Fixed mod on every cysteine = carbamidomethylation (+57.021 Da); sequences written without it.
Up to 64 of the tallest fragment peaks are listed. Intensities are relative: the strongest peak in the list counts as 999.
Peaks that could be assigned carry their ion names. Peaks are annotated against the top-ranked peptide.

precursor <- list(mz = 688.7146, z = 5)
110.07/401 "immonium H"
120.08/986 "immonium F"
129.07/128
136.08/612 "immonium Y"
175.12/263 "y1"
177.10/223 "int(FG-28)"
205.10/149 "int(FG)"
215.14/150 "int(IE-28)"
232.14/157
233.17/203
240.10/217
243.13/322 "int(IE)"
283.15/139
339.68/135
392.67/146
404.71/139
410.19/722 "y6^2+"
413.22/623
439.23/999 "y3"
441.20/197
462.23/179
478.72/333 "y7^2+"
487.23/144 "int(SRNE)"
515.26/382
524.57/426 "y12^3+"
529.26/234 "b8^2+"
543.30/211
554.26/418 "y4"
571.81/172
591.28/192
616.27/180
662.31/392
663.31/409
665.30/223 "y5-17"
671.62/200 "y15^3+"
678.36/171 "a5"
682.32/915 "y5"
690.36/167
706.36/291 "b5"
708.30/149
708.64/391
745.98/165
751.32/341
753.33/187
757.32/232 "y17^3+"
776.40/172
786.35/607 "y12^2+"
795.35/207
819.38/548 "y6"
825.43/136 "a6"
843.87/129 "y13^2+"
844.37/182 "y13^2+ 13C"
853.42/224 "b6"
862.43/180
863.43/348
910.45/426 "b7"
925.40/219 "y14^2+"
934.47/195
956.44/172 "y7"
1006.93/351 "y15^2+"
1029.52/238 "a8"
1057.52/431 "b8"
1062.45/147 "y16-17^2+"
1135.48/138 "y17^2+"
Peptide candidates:
* KREEYFGFIEQYYDSRNEEHHQDTYR (0.99)
Mods: none | Molecular formula: C152H211N43O50 | Calculated mass: 3438.5290 Da | Precursor error: +2.2 ppm | Cleavages seen: 15 of 25 | Protein: TBC1 domain family member 22B (TBC1D22B, Q9NU19) | Protein positions: 241-266 | Taxon: Homo sapiens | Observed mass: 3438.537 Da | Order not fixed by the main ion series: K1-Y5, E10-Q11, S15-E19, T24-Y25

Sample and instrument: Biological source: Homo sapiens. The digesting enzyme was trypsin. Fragmentation method: HCD.